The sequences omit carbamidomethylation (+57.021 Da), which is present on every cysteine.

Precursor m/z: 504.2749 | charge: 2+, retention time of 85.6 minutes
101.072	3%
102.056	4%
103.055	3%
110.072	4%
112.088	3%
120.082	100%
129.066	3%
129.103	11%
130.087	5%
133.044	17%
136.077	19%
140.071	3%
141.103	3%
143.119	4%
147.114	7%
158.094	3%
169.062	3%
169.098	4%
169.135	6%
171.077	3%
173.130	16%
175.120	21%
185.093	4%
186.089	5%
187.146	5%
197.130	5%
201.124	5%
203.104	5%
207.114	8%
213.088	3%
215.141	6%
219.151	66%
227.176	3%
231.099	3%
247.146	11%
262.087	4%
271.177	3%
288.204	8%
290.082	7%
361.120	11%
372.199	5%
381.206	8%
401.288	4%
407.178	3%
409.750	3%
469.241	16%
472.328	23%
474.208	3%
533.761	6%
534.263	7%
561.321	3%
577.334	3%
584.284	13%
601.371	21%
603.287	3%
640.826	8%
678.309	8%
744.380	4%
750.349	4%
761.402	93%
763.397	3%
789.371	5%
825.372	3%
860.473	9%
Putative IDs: {"FVCEAILR": "99%"}
PTMs: only the fixed ones; Calculated mass: 1006.5270 Da; Error: +8.2 ppm; Share of listed intensity explained: 65%; Backbone bonds with an ion: 7 of 7; From protein: Tyrosine-protein phosphatase non-receptor type 3 (PTPN3, P26045); Protein positions: 893-900; Observed mass: 1006.535 Da
Fragment ions: 120.082 = imm. F, 761.402 = y6, 219.151 = a2, 472.328 = y4, 175.120 = y1, 601.371 = y5, 133.044 = imm. C(cam), 247.146 = b2, 361.120 = internal CEA, 860.473 = y7, 381.206 = y6²⁺, 288.204 = y2, 290.082 = internal CE, 372.199 = y6-H2O²⁺, 262.087 = internal CE-CO, 744.380 = y6-NH3, 102.056 = imm. E, 401.288 = y3, 474.208 = internal CEAI, 271.177 = y2-NH3, 112.088 = imm. R-NH3, 227.176 = internal IL, 407.178 = b3, 158.094 = y1-NH3

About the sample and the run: Sample source (organism): Homo sapiens. Sample conditions: method: Q Exactive, LC-MS/MS. Cleavage enzyme: trypsin. Fragmentation type: HCD.